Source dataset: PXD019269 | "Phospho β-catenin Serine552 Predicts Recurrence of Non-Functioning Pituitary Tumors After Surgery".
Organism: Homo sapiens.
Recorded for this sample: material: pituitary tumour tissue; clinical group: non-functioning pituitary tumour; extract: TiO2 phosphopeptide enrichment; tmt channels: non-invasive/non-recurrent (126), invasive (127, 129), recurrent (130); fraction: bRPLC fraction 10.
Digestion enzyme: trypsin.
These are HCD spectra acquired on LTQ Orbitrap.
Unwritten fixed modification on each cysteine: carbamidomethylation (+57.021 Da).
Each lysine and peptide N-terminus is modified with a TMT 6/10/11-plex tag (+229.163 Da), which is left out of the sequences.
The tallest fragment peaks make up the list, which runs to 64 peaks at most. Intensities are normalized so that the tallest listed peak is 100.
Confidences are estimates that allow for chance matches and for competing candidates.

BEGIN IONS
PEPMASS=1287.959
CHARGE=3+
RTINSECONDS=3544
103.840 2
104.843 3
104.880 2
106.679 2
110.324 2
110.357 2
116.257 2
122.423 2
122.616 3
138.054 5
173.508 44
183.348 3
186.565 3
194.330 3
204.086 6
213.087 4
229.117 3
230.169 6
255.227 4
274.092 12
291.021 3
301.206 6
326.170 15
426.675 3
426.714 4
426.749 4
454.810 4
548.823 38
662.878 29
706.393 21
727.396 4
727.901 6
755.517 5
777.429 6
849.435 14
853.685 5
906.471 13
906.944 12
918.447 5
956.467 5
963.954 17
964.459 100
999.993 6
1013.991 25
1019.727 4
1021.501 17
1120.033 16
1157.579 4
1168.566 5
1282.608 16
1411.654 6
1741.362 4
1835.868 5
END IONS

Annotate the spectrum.
m/z 964.459: b13++
m/z 548.823: b6++
m/z 662.878: b8++
m/z 1013.991: b14++
m/z 706.393: y4
m/z 1021.501: y7
m/z 1282.608: y9
m/z 1120.033: b16++
m/z 326.170: int. PDL
m/z 849.435: b11++
m/z 906.471: y6
m/z 906.944: b12++
m/z 230.169: cleaved tag
m/z 301.206: b1
m/z 1411.654: y10
m/z 727.901: b9++ iso1
m/z 777.429: y5
m/z 755.517: b3
m/z 1835.868: y14
m/z 918.447: y14++
m/z 1168.566: y8
m/z 213.087: int. PD
m/z 727.396: b9++
m/z 229.117: int. DI

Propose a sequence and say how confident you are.
#1 APKPEDIDEEDDDVPDLVENFDEASKNE (0.99)

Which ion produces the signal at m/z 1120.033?
At m/z 1120.033: b16++, corresponding to the first 16 residues (APKPEDIDEEDDDVPD), charge 2+.